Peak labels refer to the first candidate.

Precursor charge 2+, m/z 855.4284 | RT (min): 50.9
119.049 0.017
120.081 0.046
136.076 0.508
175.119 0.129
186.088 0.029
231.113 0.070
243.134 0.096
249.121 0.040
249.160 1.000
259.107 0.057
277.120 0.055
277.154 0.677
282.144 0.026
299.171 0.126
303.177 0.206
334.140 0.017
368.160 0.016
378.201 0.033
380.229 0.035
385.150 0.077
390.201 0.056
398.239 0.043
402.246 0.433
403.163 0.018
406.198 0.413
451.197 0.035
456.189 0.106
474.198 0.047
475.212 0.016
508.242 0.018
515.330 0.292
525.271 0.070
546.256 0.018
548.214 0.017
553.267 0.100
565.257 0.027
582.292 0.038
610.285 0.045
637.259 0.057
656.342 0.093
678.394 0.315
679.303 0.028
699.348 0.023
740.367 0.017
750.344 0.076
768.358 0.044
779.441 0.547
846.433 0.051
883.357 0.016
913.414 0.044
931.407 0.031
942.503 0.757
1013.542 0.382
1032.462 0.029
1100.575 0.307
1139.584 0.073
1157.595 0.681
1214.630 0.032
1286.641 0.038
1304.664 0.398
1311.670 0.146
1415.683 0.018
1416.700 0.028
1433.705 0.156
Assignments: 120.081 F immonium; 136.076 Y immonium; 175.119 y1; 243.134 LE internal; 249.121 EF-CO internal; 249.160 a2; 259.107 EF-H2O internal; 277.120 EF internal; 277.154 b2; 303.177 y2; 334.140 EFG internal; 378.201 a3; 390.201 LEF internal; 402.246 y3; 406.198 b3; 515.330 y4; 525.271 a4; 553.267 b4; 582.292 a5; 610.285 b5; 678.394 y5; 679.303 b6-H2O; 750.344 b7-H2O; 768.358 b7; 779.441 y6; 846.433 precursor-H2O++; 913.414 b8-H2O; 942.503 y7; 1013.542 y8; 1032.462 b9; 1100.575 y9; 1139.584 y10-H2O; 1157.595 y10; 1286.641 y11-H2O; 1304.664 y11; 1415.683 y12-H2O; 1433.705 y12
Interpretation: YLEFGSAYTYIVQR
Probability: 0.99
Mods: none
Formula: C81H116N18O23
Source protein: Solute carrier family 15 member 1 (SLC15A1, P46059)
Location: 547-560
Measured neutral mass: 1708.842 Da
Order not fixed by the main ion series: Y1-L2

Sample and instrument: Origin (species): Homo sapiens. Fragmentation: HCD.